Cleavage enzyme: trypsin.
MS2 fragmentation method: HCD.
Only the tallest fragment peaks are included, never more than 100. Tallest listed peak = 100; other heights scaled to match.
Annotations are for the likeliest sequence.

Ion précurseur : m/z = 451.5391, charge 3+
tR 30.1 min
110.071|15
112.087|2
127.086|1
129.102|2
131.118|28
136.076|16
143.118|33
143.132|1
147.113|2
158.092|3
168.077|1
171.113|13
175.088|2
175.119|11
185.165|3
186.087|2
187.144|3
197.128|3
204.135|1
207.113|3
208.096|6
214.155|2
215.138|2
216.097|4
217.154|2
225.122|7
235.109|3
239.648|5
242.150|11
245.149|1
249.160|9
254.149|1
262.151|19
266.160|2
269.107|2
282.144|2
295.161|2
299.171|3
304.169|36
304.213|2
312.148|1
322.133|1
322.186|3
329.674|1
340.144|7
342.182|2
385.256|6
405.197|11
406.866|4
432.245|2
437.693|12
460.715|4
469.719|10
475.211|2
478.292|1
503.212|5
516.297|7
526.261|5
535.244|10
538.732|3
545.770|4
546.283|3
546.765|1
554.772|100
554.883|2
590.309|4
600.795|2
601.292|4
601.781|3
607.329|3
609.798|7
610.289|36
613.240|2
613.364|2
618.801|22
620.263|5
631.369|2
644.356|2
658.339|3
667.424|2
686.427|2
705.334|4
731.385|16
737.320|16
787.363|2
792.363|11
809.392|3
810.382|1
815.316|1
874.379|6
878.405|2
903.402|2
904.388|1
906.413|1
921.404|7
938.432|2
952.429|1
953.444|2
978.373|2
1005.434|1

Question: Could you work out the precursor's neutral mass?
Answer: M = (m/z − 1.00728) × 3 = 1351.595 Da.

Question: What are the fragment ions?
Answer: 175.12 (y1 +R), 262.15 (y2 +S), 535.24 (y5 +GTD), 737.32 (y6 +W[Oxidation]), 874.38 (y7 +H), 437.69 (y7(2+)), 503.21 (y8(2+) +M), 538.73 (y9(2+) +A), 620.26 (y10(2+) +Y), 158.09 (y1-NH3), 249.16 (a2), 110.07 (imm. H), 112.09 (imm. R-NH3), 136.08 (imm. Y)

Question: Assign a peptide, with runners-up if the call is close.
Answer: IYAMHW[Oxidation]GTDSR (90%)

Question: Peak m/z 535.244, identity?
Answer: The identity of the m/z 535.244 peak is y5: the last 5 residues (GTDSR), charge 1+.

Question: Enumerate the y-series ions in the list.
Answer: y1, y2, y5, y6, y7, y8, y9 and y10.

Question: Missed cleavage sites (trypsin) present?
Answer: No site was missed.

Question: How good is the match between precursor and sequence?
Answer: Using the theoretical m/z of 451.5399, one obtains an error of -1.8 ppm.